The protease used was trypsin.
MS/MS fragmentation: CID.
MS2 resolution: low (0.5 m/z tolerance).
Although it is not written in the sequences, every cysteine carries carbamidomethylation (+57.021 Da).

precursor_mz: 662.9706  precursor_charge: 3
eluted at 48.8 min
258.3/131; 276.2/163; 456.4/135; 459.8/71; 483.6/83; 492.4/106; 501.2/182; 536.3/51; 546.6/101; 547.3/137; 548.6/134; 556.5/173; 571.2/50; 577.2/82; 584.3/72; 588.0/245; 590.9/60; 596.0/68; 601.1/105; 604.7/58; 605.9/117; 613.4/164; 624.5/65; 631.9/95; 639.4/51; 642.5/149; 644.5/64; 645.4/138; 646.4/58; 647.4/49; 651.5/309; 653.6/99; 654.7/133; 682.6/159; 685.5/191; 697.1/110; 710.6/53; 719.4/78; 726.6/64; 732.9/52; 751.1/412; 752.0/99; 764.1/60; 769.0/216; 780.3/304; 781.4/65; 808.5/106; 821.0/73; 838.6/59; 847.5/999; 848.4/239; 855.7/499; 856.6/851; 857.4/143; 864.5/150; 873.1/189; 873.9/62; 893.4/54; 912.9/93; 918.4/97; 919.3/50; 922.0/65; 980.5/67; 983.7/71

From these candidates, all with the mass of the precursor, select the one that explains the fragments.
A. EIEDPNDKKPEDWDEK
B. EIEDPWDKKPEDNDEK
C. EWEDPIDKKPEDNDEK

Option A, EIEDPNDKKPEDWDEK.

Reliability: firm, 99%
Fragment ions: y2 276.2; y4 577.2; y7 918.4; y7(2+) 459.8; y9(2+) 588.0; y10(2+) 645.4; y12(2+) 751.1; y12(3+) 501.2; y13(2+) 808.5; y14(2+) 873.1; b5 584.3; b14(2+) 856.6; b14-H2O(2+) 847.5; y7 M+1 919.3